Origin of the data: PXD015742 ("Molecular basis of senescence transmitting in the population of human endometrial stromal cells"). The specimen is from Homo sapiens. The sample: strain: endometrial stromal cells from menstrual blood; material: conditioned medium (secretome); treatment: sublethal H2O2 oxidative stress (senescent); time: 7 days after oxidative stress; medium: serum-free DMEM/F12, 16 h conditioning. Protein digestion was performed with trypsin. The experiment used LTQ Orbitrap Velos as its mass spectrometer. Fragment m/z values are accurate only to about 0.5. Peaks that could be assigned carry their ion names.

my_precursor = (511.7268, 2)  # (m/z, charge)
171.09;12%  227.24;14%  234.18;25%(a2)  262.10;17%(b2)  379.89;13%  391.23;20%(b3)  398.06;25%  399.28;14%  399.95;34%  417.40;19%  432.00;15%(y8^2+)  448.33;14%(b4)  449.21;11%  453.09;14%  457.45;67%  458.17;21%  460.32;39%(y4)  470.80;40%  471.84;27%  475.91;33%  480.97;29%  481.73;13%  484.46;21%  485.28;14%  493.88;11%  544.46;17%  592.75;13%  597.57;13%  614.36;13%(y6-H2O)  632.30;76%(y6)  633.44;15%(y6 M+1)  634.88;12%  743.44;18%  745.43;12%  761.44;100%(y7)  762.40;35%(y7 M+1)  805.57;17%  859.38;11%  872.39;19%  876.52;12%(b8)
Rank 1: C(+57.02)TEGDEAIK (prob. 99%)
Theoretical neutral mass: 1021.4386 Da
Share of listed intensity explained: 40%
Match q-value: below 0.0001
From protein: Collagen alpha-2(IV) chain (COL4A2, P08572)
Taxon: Homo sapiens
Measured neutral mass: 1021.439 Da